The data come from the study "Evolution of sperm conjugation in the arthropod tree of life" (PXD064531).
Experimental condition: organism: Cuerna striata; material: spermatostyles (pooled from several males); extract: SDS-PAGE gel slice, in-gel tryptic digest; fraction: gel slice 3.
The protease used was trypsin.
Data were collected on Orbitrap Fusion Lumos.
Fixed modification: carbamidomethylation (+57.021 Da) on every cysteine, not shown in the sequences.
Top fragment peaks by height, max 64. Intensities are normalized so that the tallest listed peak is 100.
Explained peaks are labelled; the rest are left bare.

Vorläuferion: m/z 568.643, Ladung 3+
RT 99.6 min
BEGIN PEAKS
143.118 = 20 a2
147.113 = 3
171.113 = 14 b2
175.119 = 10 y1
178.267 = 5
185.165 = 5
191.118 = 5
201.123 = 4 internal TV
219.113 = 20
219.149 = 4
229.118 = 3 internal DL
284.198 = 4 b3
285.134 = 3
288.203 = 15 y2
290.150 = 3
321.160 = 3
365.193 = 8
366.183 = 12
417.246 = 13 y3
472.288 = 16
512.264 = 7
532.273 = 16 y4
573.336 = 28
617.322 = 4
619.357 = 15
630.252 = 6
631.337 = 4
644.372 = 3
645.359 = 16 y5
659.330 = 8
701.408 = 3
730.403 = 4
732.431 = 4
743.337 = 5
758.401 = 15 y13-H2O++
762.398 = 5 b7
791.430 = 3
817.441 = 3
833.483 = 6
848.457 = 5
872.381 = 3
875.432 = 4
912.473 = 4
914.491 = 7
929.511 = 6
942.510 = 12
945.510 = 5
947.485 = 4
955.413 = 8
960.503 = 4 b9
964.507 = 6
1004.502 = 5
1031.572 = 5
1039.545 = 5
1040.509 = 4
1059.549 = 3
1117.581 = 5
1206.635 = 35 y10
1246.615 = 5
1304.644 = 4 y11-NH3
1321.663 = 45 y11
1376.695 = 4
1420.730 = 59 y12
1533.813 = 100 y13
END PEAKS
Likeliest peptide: AVIVDLEPTVIDEIR with a sodium ion in place of a proton (+21.982 Da) (unlocalised)
Estimated confidence: 90%
Observed mass: 1702.907 Da